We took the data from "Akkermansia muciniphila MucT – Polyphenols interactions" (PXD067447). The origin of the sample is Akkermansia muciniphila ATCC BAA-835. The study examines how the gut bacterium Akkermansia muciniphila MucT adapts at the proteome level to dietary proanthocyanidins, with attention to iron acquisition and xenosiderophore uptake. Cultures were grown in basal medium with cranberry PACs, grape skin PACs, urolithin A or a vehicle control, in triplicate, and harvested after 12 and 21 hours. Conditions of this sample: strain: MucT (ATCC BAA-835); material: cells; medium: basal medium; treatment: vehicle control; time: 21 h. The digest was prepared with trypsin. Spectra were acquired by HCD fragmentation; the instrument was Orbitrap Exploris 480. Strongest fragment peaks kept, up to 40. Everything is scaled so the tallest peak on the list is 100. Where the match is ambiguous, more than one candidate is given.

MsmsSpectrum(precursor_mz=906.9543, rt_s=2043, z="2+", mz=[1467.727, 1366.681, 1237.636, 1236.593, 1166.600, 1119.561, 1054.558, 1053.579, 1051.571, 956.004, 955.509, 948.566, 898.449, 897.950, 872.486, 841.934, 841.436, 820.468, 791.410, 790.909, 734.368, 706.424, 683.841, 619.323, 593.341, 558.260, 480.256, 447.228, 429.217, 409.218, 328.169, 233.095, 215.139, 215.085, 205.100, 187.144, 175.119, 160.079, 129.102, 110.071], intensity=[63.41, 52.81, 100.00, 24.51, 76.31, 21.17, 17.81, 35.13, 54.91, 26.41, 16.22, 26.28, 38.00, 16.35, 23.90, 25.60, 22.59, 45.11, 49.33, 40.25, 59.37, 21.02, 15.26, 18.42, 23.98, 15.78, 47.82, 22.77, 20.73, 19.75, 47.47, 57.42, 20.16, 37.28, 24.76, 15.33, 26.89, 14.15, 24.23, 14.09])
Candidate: MTITEADCKNLIAYAR
Assignment confidence: 99%
Modified residues: none
Monoisotopic mass: 1811.8910 Da
Explained intensity: 81%
Backbone bonds with an ion: 14 of 15
Source protein: Putative lipoprotein (Amuc_2001, B2UP41)
Measured neutral mass: 1811.894 Da
Order not fixed by the main ion series: Y14-A15
Assigned peaks: y1 = 175.119, int TI-CO = 187.144, a2 = 205.100, b2-H2O = 215.085, int TI = 215.139, b2 = 233.095, b3-H2O = 328.169, y3 = 409.218, b4-H2O = 429.217, b4 = 447.228, y4 = 480.256, b5-H2O = 558.260, y5 = 593.341, y11++ = 619.323, y12++ = 683.841, y6 = 706.424, y13++ = 734.368, y14++ = 790.909, y14++ M+1 = 791.410, y7 = 820.468, y15++ = 841.436, y15++ M+1 = 841.934, parent-H2O++ = 897.950, y8 = 948.566, y9 = 1051.571, y10 = 1166.600, y11 = 1237.636, y12 = 1366.681, y13 = 1467.727